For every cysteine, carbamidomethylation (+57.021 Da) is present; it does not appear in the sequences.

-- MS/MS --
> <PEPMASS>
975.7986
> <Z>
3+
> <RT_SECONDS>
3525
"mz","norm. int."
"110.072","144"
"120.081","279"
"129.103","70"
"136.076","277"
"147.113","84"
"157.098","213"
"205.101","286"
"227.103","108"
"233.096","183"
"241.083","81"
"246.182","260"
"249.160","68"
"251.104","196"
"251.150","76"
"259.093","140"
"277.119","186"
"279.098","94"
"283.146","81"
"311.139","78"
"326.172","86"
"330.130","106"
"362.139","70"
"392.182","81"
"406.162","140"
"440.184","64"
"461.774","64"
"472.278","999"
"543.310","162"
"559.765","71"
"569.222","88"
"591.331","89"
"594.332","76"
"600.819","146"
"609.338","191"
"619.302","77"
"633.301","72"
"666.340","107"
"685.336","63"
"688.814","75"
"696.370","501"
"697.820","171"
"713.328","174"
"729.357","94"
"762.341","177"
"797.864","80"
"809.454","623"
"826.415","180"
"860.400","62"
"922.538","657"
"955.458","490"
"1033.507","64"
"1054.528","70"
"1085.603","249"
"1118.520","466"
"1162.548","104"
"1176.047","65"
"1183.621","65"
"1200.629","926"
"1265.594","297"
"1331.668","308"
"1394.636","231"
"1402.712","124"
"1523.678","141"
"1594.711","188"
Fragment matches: 147.113 y1 | 246.182 y2 | 472.278 y4 | 609.338 y5 | 696.370 y6 | 809.454 y7 | 922.538 y8 | 461.774 y8²⁺ | 1085.603 y9 | 543.310 y9²⁺ | 1200.629 y10 | 600.819 y10²⁺ | 1331.668 y11 | 666.340 y11²⁺ | 1402.712 y12 | 233.096 b2 | 362.139 b3 | 713.328 b6 | 826.415 b7 | 955.458 b8 | 1118.520 b9 | 559.765 b9²⁺ | 1265.594 b10 | 633.301 b10²⁺ | 1394.636 b11 | 697.820 b11²⁺ | 1523.678 b12 | 762.341 b12²⁺ | 1594.711 b13 | 797.864 b13²⁺ | 129.103 y1-H2O | 591.331 y5-H2O | 688.814 b11-H2O²⁺ | 205.101 a2 | 685.336 a6 | 227.103 internal PE | 241.083 internal EE-H2O | 251.104 internal N(deam)Y-CO | 251.150 internal LH | 259.093 internal EE | 277.119 internal FE | 279.098 internal N(deam)Y | 283.146 internal YF-CO | 311.139 internal YF | 326.172 internal PEV | 330.130 internal EEA | 392.182 internal N(deam)YL | 406.162 internal FEE | 440.184 internal EYF | 569.222 internal EYFE | 110.072 H immonium | 120.081 F immonium | 136.076 Y immonium
Rank 1: TMETLHLEYFEEAMN(deam)YLLSHPEVK (prob. 99%)
Chemical formula: C132H197N29O42S2
Precursor mass error: +4.4 ppm
Matched intensity: 92%
Protein: Acyl-coenzyme A thioesterase 2, mitochondrial (ACOT2, P49753)
Protein's organism: Homo sapiens

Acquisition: Sample origin: Homo sapiens. Digestion: trypsin. Frag. method: HCD.